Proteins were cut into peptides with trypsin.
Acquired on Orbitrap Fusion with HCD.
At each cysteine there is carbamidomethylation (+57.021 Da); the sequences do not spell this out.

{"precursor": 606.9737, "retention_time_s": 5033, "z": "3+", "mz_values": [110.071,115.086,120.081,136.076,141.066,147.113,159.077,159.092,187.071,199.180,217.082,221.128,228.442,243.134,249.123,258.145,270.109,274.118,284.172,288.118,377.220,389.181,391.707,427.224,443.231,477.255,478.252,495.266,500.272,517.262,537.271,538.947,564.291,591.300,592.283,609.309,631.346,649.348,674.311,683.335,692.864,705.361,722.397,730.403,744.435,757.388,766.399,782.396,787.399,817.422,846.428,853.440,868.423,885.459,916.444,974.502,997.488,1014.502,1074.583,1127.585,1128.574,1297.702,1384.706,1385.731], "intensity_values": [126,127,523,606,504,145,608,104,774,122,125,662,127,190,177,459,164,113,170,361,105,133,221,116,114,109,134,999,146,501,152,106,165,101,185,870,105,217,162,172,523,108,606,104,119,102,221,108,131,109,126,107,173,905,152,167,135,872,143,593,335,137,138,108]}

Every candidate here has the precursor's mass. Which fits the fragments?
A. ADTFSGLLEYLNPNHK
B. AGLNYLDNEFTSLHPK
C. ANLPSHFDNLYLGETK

Select A (ADTFSGLLEYLNPNHK).

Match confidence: confident, 99%
Fragment annotation: imm(H) at 110.071; imm(F) at 120.081; imm(Y) at 136.076; y1 at 147.113; a2 at 159.077; b2 at 187.071; internal DT at 217.082; internal TF-CO at 221.128; internal LE at 243.134; internal TF at 249.123; internal SGL at 258.145; b3-H2O at 270.109; y2 at 284.172; b3 at 288.118; y7++ at 443.231; y4-H2O at 477.255; y4 at 495.266; y9++ at 564.291; y5-NH3 at 592.283; y5 at 609.309; y11++ at 649.348; b7-H2O at 674.311; y12++ at 692.864; y6-NH3 at 705.361; y6 at 722.397; y13-H2O++ at 757.388; y13++ at 766.399; b8-H2O at 787.399; y7-NH3 at 868.423; y7 at 885.459; b9-H2O at 916.444; y8-NH3 at 997.488; y8 at 1014.502; y9 at 1127.585; y11 at 1297.702; y12 at 1384.706